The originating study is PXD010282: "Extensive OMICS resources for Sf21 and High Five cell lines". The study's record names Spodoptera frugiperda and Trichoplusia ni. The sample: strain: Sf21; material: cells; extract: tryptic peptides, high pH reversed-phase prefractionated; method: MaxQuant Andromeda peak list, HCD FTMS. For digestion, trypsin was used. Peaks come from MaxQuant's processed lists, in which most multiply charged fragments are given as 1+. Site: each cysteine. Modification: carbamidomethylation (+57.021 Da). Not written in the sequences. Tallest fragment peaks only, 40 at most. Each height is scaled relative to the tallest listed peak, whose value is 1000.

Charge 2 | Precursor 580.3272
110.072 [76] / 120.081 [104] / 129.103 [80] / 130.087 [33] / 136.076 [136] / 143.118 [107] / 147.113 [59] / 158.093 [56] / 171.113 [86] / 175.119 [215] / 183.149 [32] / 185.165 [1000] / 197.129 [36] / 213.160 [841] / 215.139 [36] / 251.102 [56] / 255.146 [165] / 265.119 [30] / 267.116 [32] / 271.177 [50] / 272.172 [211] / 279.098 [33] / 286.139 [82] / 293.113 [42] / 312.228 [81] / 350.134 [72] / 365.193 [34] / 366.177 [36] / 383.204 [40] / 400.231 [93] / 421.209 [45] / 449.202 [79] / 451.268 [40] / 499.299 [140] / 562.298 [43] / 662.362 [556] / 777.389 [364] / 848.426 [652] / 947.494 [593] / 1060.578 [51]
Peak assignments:
136.076,Imm-Y
143.118,int(VA-CO)
158.093,y1-NH3
171.113,int(VA)
175.119,y1
185.165,a2
213.160,b2
251.102,int(DY-CO)
255.146,y2-NH3
272.172,y2
279.098,int(DY)
286.139,int(VAD)
312.228,b3
350.134,int(ADY)
383.204,y3-NH3
400.231,y3
449.202,int(VADY)
499.299,y4
662.362,y5
777.389,y6
848.426,y7
947.494,y8
1060.578,y9
Putative IDs:
#1 VLVADYVQPR, 99%
Modifications: none; Chemical formula: C53H86N14O15; Error: +0.1 ppm; Share of listed intensity explained: 88%; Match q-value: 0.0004; Observed mass: 1158.640 Da